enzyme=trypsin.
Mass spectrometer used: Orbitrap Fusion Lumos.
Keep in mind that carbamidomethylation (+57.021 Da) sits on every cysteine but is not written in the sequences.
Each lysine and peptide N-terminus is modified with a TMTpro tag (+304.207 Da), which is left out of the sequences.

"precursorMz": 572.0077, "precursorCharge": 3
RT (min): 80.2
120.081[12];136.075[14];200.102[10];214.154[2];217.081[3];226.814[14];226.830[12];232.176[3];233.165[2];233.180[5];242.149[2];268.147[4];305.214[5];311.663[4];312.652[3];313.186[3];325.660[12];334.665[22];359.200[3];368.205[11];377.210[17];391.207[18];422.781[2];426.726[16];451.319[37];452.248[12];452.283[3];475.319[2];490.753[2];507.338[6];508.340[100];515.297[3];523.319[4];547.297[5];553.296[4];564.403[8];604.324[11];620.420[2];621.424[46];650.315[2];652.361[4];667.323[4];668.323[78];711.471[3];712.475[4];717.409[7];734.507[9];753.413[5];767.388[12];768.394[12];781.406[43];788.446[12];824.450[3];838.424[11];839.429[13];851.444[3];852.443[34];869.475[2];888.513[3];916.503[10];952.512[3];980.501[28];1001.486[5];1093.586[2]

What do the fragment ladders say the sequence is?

For precursor m/z 572.0077 and charge 3+: neutral mass 1713.001 Da.

y series, read from the C-terminus, starting from water plus a proton (19.018):
y1 451.319: +432.301 = K(+304.21)
y2 508.340: +57.021 = G
y3 621.424: +113.084 = L/I
y4 734.507: +113.083 = L/I
Between the last y ion and the whole peptide (MH+): 979.50 = an unassigned stretch

Beginning at a proton (1.007), read the b ions from the N-terminus:
b1 452.248: +451.241 = M(+15.99) with the terminal +304.21
b2 553.296: +101.048 = T
b3 668.323: +115.027 = D
b4 781.406: +113.083 = L/I
b5 852.443: +71.037 = A
b6 980.501: +128.058 = Q
b7 1093.586: +113.085 = L/I
The last b ion falls 602.41 short of MH+ minus water, which corresponds to an unassigned stretch

The match is the peptide M(ox)TDIAQLLGK. Its calculated mass is 1712.999 Da. These steps cannot tell L from I.

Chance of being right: 0.99
Peak annotations: 200.102 = internal AQ | 214.154 = internal QL-CO | 217.081 = internal TD | 242.149 = internal QL | 305.214 = tag ion | 313.186 = internal IAQ | 451.319 = y1 | 452.248 = b1 | 508.340 = y2 | 553.296 = b2 | 604.324 = b3-CH4SO | 621.424 = y3 | 650.315 = b3-H2O | 668.323 = b3 | 717.409 = b4-CH4SO | 734.507 = y4 | 753.413 = a4 | 781.406 = b4 | 788.446 = b5-CH4SO | 824.450 = a5 | 852.443 = b5 | 916.503 = b6-CH4SO | 952.512 = a6 | 980.501 = b6 | 1093.586 = b7